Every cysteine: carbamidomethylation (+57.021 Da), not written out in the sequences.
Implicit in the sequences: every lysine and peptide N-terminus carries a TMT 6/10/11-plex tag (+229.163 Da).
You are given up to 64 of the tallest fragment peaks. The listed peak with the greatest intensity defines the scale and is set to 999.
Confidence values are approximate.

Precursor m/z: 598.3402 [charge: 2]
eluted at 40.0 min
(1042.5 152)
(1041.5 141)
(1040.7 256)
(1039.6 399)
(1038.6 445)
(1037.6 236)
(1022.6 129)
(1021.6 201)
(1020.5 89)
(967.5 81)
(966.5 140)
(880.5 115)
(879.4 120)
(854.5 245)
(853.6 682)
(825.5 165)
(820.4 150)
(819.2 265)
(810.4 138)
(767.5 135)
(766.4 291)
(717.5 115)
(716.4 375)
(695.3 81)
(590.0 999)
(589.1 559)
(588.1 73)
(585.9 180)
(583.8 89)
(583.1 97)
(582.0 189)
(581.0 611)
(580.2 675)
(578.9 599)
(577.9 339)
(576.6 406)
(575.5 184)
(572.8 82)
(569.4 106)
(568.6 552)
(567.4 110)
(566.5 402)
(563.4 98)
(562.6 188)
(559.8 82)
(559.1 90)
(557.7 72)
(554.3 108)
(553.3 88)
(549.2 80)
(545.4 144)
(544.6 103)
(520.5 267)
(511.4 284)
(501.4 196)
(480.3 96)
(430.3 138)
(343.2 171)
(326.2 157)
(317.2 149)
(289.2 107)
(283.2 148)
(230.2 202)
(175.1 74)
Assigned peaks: 175.1 y(1); 343.2 y(3); 480.3 y(4); 695.3 y(6); 766.4 y(7); 879.4 y(8); 317.2 b(1); 430.3 b(2); 501.4 b(3); 716.4 b(5); 853.6 b(6); 1021.6 b(8); 326.2 y(3)-NH3; 289.2 a(1); 825.5 a(6); 589.1 p-H2O^2+; 717.5 b(5) M+1; 767.5 y(7) M+1; 854.5 b(6) M+1; 1022.6 b(8) M+1
Call: SLATNHPAR
Probability: 0.95
Monoisotopic mass: 1194.6672 Da; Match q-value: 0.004; Taxon: Homo sapiens; Neutral mass: 1194.666 Da; Order not fixed by the main ion series: T4-N5, P7-A8

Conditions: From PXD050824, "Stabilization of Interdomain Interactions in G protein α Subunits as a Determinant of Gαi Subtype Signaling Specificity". The specimen is from Homo sapiens. Proteins were subjected to digestion with trypsin. Fragment spectra were generated by CID and measured on Orbitrap Fusion. Expect fragment mass errors of up to 0.5 m/z.